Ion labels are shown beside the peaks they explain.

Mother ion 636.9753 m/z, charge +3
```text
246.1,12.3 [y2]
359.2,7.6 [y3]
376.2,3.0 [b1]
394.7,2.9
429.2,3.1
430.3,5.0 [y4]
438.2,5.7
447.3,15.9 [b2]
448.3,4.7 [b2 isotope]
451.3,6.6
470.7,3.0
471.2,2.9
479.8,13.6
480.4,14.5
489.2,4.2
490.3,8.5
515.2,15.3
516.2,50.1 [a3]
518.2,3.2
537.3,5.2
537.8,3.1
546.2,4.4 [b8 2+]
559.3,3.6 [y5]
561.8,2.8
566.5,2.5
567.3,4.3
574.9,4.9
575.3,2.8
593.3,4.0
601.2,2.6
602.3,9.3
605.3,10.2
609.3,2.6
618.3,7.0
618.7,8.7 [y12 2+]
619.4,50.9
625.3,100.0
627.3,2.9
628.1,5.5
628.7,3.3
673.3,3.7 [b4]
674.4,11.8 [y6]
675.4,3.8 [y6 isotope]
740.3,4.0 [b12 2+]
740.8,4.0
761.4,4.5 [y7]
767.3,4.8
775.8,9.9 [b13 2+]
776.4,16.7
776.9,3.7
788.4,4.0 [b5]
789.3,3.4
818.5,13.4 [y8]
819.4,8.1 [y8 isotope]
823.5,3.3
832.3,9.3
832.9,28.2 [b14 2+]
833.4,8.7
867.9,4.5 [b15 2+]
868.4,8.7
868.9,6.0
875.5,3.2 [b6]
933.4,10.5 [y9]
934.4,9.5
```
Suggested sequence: [TMTpro]-AAPEDSTDGSDEAIAR (very high)
Formula: C71[13C]7H126N20[15N]2O33
Precursor error: +0.4 ppm
Explained intensity: 37%
Cleavages seen: 14 of 15
From protein: GTP 3',8-cyclase (moaA, A0A291Q5G7)
Order taken from the database: P3-E4

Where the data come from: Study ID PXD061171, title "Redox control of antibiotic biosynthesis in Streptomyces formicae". Sample source (organism): Streptomyces formicae. Experimental condition: material: whole-cell biomass; medium: SFM agar; time: 5 days growth. Protein digestion was performed with trypsin. Fragmentation was carried out by CID, with Orbitrap Eclipse as the instrument. Fragment tolerance: 0.5 m/z.